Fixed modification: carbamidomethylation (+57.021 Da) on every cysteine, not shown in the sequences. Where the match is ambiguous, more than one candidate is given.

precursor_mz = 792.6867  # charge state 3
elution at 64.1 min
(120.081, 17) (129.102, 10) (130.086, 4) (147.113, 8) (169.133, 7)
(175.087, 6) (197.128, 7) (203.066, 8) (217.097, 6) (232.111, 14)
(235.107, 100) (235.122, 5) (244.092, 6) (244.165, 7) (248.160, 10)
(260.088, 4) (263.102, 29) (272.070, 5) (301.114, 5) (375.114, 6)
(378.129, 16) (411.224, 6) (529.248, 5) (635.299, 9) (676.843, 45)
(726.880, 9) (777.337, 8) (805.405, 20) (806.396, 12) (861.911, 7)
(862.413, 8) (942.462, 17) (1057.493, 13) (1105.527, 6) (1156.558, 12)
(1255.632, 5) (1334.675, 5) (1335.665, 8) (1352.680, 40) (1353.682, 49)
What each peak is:
120.081	imm F
129.102	y1-H2O
130.086	y1-NH3
147.113	y1
169.133	int(VP-CO)
197.128	int(VP)
203.066	int(DS)
235.107	a2
244.092	int(DQ)
248.160	y2
260.088	int(DSG)
263.102	b2
301.114	int(GDQ)
375.114	int(DSGD)
378.129	b3
411.224	int(PVVD)
529.248	y10++
635.299	y6
676.843	y13++
805.405	y8
806.396	y15++
861.911	y16-NH3++
862.413	y16-NH3++ isotope
942.462	y9
1057.493	y10
1156.558	y11
1255.632	y12
1334.675	y13-H2O
1335.665	y13-NH3
1352.680	y13
1353.682	y13 isotope
Likeliest peptide: DFDSGDQCVPVVDHGLGSNETK, very strong, 99%
Modified residues: only the fixed ones | Molecular formula: C98H150N28O39S | Theoretical neutral mass: 2375.0336 Da | Precursor mass error: +2.0 ppm | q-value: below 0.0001 | Measured neutral mass: 2375.038 Da | Residues the ladder does not order: D1-F2, S4-Q7, C8-V9, G15-L16, G17-E20

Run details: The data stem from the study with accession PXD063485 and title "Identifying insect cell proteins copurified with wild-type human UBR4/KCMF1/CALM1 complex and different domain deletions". The sample originates from Trichoplusia ni. Sample conditions: strain: High Five cells; material: purified recombinant human UBR4/KCMF1/CALM1 complex with copurified insect proteins; extract: HisTrap affinity and size-exclusion purification. The digesting enzyme was trypsin. Recorded with HCD fragmentation (instrument: Orbitrap Exploris 480).